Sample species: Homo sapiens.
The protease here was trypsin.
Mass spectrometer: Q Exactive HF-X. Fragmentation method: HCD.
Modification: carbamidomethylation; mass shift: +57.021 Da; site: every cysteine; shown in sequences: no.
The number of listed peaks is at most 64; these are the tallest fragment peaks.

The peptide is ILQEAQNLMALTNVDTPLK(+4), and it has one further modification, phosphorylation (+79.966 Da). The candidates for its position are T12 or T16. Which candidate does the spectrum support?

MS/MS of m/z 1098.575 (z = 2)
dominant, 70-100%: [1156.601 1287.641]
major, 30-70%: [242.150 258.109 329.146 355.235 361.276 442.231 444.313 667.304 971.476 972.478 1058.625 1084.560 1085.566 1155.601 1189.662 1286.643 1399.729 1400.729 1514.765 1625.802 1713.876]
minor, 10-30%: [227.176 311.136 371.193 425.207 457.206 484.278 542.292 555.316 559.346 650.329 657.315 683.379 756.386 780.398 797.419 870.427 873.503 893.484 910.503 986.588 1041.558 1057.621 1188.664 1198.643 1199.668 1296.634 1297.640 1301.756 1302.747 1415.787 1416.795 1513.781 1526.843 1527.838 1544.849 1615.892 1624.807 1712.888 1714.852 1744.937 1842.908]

The modification is assigned to T16: ILQEAQNLMALTNVDT(ph)PLK(+4). When tested against y5 at 657.315, y6 at 756.386 and y7 at 870.427, the placement at T16 holds and the placement at T12 does not.

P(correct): 0.99
Identified fragments: {"y11 isotope": 1287.64, "y10 isotope": 1156.60, "y10": 1155.60, "y11": 1286.64, "y8 isotope": 972.48, "int QE": 258.11, "y8": 971.48, "b3": 355.24, "y9 isotope": 1085.57, "y4-H3PO4": 444.31, "y14-NH3 isotope": 1625.80, "y12 isotope": 1400.73, "y9": 1084.56, "int QEA": 329.15, "y3": 361.28, "y10-H3PO4 isotope": 1058.63, "int LQ": 242.15, "int LQEA": 442.23, "y12": 1399.73, "y11-H3PO4": 1188.66, "b2": 227.18, "y10-H3PO4": 1057.62, "b5": 555.32, "b4": 484.28, "y7": 870.43, "y8-H3PO4": 873.50, "y13": 1513.78, "b8": 910.50, "int LQE": 371.19, "y14-NH3": 1624.81, "b7-NH3": 780.40, "y5": 657.32, "y5-H3PO4": 559.35, "b7": 797.42, "y9-H3PO4": 986.59, "b6": 683.38, "int QEA-H2O": 311.14, "y6": 756.39, "b8-NH3": 893.48, "y12-H3PO4": 1301.76, "y13-H3PO4": 1415.79, "y15": 1712.89, "y4": 542.29, "int QEAQ": 457.21}